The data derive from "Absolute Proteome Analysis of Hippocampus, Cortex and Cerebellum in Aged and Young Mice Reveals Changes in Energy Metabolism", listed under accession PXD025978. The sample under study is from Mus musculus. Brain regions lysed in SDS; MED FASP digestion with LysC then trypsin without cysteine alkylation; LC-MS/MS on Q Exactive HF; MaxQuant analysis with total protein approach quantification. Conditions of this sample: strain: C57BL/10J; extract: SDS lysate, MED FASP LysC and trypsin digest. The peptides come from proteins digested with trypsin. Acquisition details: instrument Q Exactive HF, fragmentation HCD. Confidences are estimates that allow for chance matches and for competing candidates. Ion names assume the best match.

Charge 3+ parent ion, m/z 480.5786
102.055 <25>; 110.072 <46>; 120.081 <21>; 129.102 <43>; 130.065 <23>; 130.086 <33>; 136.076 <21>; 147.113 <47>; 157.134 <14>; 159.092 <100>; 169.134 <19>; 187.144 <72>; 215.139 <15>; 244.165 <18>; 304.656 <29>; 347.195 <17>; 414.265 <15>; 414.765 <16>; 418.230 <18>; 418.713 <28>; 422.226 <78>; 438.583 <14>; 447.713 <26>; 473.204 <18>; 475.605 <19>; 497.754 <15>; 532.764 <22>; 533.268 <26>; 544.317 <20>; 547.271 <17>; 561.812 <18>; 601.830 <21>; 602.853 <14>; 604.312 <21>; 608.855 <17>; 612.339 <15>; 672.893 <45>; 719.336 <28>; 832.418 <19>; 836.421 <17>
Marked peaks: y1 +K (147.113) | y3 +AE (347.195) | y4 +A (418.230) | y5 +W (604.312) | y6 +D (719.336) | y7 +L (832.418) | b3 +RQH (422.226) | b4++ +W (304.656) | b6 +LD (836.421) | b6++ (418.713) | b8++ +WA (547.271) | y1-H2O (129.102) | y1-NH3 (130.086) | imm. E (102.055) | imm. H (110.072) | imm. W (159.092)
Peptide call: RQHWLDWAAEK
Reliability: 99%
PTMs: none
Theoretical neutral mass: 1438.7106 Da
Precursor mass error: +2.4 ppm
Matched intensity: 52%
From protein: Solute carrier family 15 member 2 (Slc15a2, Q9ES07)
Protein positions: 277-287
Neutral mass: 1438.714 Da
Residues the ladder does not order: R1-H3, A9-E10